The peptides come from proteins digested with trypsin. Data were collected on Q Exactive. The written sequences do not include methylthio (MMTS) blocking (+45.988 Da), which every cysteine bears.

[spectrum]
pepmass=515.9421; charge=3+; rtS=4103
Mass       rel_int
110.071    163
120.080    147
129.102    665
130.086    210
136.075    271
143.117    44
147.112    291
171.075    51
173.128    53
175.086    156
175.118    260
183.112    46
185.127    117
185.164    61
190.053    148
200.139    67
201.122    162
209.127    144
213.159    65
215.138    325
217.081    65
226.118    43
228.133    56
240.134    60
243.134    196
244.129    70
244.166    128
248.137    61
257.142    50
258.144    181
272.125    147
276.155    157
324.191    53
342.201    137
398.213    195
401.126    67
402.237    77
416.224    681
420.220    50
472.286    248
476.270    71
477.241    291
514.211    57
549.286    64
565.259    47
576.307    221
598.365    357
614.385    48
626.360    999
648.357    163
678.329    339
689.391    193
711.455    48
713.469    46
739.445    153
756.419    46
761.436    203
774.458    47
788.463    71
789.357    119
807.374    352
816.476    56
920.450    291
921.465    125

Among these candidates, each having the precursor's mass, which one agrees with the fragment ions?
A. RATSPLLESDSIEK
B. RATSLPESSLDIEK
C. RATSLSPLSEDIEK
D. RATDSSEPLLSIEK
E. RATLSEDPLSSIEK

A, that is, RATSPLLESDSIEK. Count of matched b and y ions: 10 for A, 5 for B, 3 for C, 3 for D and 3 for E.

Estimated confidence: 0.99
Peaks accounted for: y1-H2O 129.102, y1-NH3 130.086, y1 147.112, b5-H2O++ 248.137, b5++ 257.142, y2-H2O 258.144, y2 276.155, b4-H2O 398.213, b4 416.224, y4 476.270, a6 598.365, b6 626.360, y6 678.329, b7 739.445, y7-H2O 789.357, y7 807.374, y8 920.450
Likely co-fragmented peptide: DGVLVEVSSK, charge 2, m/z 516.78; its peaks: b3 272.125, y5 549.286, y6 648.357, y7 761.436